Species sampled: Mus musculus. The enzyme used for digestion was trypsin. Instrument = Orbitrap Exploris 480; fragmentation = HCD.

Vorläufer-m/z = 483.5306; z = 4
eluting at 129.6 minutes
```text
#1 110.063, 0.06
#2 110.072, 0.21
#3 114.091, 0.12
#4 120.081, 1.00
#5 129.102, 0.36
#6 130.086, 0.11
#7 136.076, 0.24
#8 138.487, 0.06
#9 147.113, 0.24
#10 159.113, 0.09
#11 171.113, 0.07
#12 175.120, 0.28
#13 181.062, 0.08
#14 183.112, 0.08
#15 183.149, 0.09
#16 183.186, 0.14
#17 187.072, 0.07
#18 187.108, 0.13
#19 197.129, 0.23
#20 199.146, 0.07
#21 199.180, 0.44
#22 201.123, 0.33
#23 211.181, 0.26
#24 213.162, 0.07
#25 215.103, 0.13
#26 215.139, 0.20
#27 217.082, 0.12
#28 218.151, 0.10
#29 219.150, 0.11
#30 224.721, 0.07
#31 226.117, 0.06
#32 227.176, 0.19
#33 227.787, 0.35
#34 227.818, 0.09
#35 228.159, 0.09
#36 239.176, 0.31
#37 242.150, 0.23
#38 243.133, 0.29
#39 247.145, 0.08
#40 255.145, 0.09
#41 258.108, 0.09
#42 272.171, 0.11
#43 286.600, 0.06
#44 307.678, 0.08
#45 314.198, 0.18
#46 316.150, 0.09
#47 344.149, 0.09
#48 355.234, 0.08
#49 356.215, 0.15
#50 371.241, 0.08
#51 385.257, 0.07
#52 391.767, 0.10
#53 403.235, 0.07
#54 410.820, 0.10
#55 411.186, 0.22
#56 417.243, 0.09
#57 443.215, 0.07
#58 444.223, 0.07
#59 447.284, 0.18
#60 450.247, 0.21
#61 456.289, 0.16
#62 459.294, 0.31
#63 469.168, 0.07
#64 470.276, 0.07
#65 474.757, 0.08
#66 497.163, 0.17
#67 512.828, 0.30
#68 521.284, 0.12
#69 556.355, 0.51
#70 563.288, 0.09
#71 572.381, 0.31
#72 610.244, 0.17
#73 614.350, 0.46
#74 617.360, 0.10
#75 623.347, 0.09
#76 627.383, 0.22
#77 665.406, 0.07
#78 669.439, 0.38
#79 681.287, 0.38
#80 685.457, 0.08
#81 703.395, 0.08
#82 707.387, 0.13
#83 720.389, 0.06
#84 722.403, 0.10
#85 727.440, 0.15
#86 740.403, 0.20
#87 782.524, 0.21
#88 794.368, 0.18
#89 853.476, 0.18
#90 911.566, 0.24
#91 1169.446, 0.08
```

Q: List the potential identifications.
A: {"DEDHIALIIELLGKVPR": "secure, 99%"}

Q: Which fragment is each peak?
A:
175.120 y1
272.171 y2
371.241 y3
556.355 y5
669.439 y6
782.524 y7
391.767 y7^2
911.566 y8
456.289 y8^2
512.828 y9^2
497.163 b4
610.244 b5
681.287 b6
794.368 b7
255.145 y2-NH3
447.284 y8-H2O^2
217.082 a2
469.168 a4
356.215 internal-IIE
110.072 imm. H

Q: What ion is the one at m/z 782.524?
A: m/z 782.524 is labelled y7, which refers to the last 7 residues (LLGKVPR), charge 1+.

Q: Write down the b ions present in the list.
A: b4, b5, b6 and b7.